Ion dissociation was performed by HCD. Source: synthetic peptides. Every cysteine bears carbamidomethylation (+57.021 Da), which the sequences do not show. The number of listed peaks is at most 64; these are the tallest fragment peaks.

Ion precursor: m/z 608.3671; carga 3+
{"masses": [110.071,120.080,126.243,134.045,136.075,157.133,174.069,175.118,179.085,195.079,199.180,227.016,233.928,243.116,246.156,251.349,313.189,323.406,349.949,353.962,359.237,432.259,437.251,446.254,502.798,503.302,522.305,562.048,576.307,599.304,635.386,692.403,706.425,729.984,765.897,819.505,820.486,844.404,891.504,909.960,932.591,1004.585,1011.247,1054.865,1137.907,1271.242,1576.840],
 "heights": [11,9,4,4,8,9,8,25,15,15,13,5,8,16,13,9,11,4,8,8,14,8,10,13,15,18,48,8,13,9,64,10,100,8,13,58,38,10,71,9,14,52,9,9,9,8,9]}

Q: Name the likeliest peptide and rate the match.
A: LLHGGTLAGALLALYLAR (confidence 99%)

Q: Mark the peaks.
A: {"y6": 706.425, "b10": 891.504, "y5": 635.386, "y7": 819.505, "b11": 1004.585, "y4": 522.305, "y1": 175.118, "b11^2+ isotope": 503.302, "b11^2+": 502.798, "y3": 359.237, "y8": 932.591, "y2": 246.156, "a2": 199.180, "b10^2+": 446.254, "internal LAGA": 313.189, "immonium H": 110.071, "b7": 692.403, "b10-H2O^2+": 437.251, "immonium Y": 136.075}

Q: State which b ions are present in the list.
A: b7, b10 and b11.

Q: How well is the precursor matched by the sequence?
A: Theory gives m/z 608.3682; the error is then -1.9 ppm.